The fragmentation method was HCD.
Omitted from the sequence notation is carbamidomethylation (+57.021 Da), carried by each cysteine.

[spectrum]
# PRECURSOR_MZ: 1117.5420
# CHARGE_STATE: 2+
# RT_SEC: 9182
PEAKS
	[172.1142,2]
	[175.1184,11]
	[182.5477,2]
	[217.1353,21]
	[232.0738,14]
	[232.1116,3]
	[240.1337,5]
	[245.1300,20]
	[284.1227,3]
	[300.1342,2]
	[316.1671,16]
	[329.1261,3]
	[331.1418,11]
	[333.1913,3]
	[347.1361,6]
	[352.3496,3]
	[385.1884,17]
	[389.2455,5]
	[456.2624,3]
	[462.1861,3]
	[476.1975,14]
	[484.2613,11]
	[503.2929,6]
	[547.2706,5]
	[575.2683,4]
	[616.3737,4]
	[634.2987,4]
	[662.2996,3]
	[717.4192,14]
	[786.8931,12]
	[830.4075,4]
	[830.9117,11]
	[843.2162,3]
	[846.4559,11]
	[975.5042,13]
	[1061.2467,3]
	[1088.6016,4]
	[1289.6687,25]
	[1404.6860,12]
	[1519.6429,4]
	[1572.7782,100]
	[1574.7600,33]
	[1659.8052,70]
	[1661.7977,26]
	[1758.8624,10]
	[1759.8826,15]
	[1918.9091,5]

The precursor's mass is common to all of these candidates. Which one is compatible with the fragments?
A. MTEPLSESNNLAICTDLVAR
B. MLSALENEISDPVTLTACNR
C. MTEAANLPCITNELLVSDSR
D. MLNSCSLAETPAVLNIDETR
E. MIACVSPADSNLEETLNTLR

Answer E: MIACVSPADSNLEETLNTLR. For the b and y ions, the match counts are 1 for A, 2 for B, 1 for C, 2 for D and 21 for E.

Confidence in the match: 0.99
Peak identities:
175.1184  y1 +R
389.2455  y3 +TL
503.2929  y4 +N
616.3737  y5 +L
717.4192  y6 +T
846.4559  y7 +E
975.5042  y8 +E
1088.6016  y9 +L
1289.6687  y11 +SN
1404.6860  y12 +D
1572.7782  y14 +PA
786.8931  y14 2+
1659.8052  y15 +S
830.4075  y15 2+
1758.8624  y16 +V
1918.9091  y17 +C
245.1300  b2 +MI
316.1671  b3 +A
476.1975  b4 +C
575.2683  b5 +V
662.2996  b6 +S
217.1353  a2
547.2706  a5
634.2987  a6
232.0738  int AC
284.1227  int PAD
329.1261  int CVS-H2O
331.1418  int ACV
347.1361  int CVS